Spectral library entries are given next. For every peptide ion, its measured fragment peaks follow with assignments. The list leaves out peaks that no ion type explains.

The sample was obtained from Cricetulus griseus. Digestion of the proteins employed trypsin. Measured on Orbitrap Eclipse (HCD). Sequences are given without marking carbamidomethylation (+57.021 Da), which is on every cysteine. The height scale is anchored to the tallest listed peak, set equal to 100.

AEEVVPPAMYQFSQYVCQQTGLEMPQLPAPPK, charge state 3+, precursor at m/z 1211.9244
m/z 169.097 intensité 3 = internal-PA
m/z 171.113 intensité 5 = y3²⁺
m/z 173.092 intensité 10 = a2
m/z 195.112 intensité 3 = internal-PP
m/z 201.087 intensité 30 = b2
m/z 226.119 intensité 11 = internal-PQ
m/z 229.119 intensité 7 = internal-EV
m/z 243.132 intensité 2 = internal-LE
m/z 244.166 intensité 9 = y2
m/z 259.092 intensité 10 = internal-EE
m/z 266.150 intensité 8 = internal-PPA
m/z 289.096 intensité 8 = internal-CQ
m/z 300.157 intensité 7 = internal-GLE
m/z 323.209 intensité 8 = y3-H2O
m/z 328.187 intensité 5 = internal-EVV
m/z 330.130 intensité 59 = b3
m/z 339.203 intensité 15 = internal-PQL
m/z 340.150 intensité 5 = internal-EEV-H2O
m/z 341.219 intensité 100 = y3
m/z 358.161 intensité 6 = internal-EEV
m/z 397.190 intensité 8 = internal-PPAM
m/z 401.204 intensité 19 = a4
m/z 411.190 intensité 5 = b4-H2O
m/z 417.156 intensité 5 = internal-CQQ
m/z 429.198 intensité 83 = b4
m/z 500.272 intensité 15 = a5
m/z 507.294 intensité 8 = internal-PQLPA
m/z 509.309 intensité 54 = y5
m/z 510.258 intensité 4 = b5-H2O
m/z 516.226 intensité 3 = internal-VCQQ
m/z 528.267 intensité 23 = b5
m/z 560.254 intensité 9 = internal-PPAMY
m/z 622.393 intensité 9 = y6
m/z 625.318 intensité 3 = b6
m/z 688.314 intensité 14 = internal-PPAMYQ
m/z 793.417 intensité 3 = b8
m/z 847.505 intensité 61 = y8
m/z 924.449 intensité 5 = b9
m/z 978.546 intensité 27 = y9
m/z 1107.589 intensité 25 = y10
m/z 1277.693 intensité 20 = y12
m/z 1378.740 intensité 18 = y13
m/z 1545.247 intensité 7 = y27-NH3²⁺
m/z 1553.749 intensité 12 = y27²⁺
ID confidence: 99%

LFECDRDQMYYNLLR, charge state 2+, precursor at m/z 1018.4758
m/z 158.092 intensité 6 = y1-NH3
m/z 175.119 intensité 69 = y1
m/z 233.165 intensité 20 = a2
m/z 261.159 intensité 14 = b2
m/z 271.177 intensité 6 = y2-NH3
m/z 277.119 intensité 12 = internal-FE
m/z 288.203 intensité 9 = y2
m/z 390.202 intensité 6 = b3
m/z 401.287 intensité 8 = y3
m/z 515.330 intensité 9 = y4
m/z 678.395 intensité 11 = y5
m/z 679.784 intensité 7 = b10²⁺
m/z 686.345 intensité 100 = y10²⁺
m/z 761.316 intensité 7 = b11²⁺
m/z 818.333 intensité 9 = b12²⁺
m/z 821.358 intensité 8 = b6
m/z 823.872 intensité 36 = y12²⁺
m/z 841.458 intensité 11 = y6
m/z 874.873 intensité 12 = b13²⁺
m/z 888.397 intensité 7 = y13²⁺
m/z 936.387 intensité 45 = b7
m/z 953.420 intensité 6 = y14-NH3²⁺
m/z 961.930 intensité 9 = y14²⁺
m/z 972.497 intensité 20 = y7
m/z 1009.475 intensité 28 = precursor-H2O²⁺
m/z 1009.962 intensité 64 = precursor-NH3²⁺
m/z 1064.440 intensité 8 = b8
m/z 1100.553 intensité 48 = y8
m/z 1195.484 intensité 10 = b9
m/z 1197.567 intensité 12 = y9-H2O
m/z 1215.579 intensité 19 = y9
m/z 1354.651 intensité 8 = y10-NH3
m/z 1358.545 intensité 16 = b10
m/z 1469.674 intensité 7 = y11-NH3
m/z 1521.611 intensité 11 = b11
m/z 1635.657 intensité 12 = b12
m/z 1748.746 intensité 8 = b13
m/z 1758.747 intensité 8 = y13-NH3
m/z 1861.817 intensité 33 = b14
ID confidence: 99%